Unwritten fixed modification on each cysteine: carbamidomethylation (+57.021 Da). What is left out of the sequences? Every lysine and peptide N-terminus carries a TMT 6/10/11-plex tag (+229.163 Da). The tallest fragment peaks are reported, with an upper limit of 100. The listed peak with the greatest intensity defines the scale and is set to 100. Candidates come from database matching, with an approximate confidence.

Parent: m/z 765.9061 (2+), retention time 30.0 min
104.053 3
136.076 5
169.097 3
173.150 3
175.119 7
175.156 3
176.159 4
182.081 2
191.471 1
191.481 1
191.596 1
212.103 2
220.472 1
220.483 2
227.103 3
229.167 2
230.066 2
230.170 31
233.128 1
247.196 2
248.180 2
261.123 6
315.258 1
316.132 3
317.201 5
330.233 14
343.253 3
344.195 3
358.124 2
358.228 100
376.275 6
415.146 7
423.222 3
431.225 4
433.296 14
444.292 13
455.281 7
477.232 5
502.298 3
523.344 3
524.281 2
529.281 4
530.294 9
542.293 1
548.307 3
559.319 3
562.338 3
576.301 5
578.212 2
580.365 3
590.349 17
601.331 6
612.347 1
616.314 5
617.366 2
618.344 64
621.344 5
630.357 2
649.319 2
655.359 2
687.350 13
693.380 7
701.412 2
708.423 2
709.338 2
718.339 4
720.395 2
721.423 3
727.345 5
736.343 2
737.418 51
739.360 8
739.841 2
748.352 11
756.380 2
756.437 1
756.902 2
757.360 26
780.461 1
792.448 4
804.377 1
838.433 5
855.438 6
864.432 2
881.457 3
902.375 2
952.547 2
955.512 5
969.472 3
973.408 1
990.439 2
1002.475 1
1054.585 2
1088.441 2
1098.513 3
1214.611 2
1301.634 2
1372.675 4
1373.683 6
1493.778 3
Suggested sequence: SCVYVMEGK, probability 0.90
Modifications: only the fixed ones
Molecular formula: C61[13C]8H113N13[15N]2O19S2
Explained intensity: 19%
Backbone bonds with an ion: 8 of 8
Protein match: Chaperone protein DnaK (dnaK, A0A6P1ZEN0)
Residues: 14-22
Protein's organism: Oceanidesulfovibrio marinus
Explained peaks:
m/z 376.275: y(1)
m/z 433.296: y(2)
m/z 562.338: y(3)
m/z 693.380: y(4)
m/z 792.448: y(5)
m/z 955.512: y(6)
m/z 1054.585: y(7)
m/z 1214.611: y(8)
m/z 317.201: b(1)
m/z 477.232: b(2)
m/z 576.301: b(3)
m/z 739.360: b(4)
m/z 838.433: b(5)
m/z 969.472: b(6)
m/z 1098.513: b(7)
m/z 548.307: a(3)
m/z 756.902: precursor-H2O++
m/z 104.053: immonium M
m/z 136.076: immonium Y
m/z 230.170: tag ion

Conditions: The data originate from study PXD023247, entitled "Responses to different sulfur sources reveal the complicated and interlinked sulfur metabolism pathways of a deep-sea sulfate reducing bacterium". The origin of the sample is Oceanidesulfovibrio marinus. Conditions of this sample: run type: fraction series; strain: CS1; material: cells. The digestion used trypsin. Setup: Q Exactive Plus, HCD.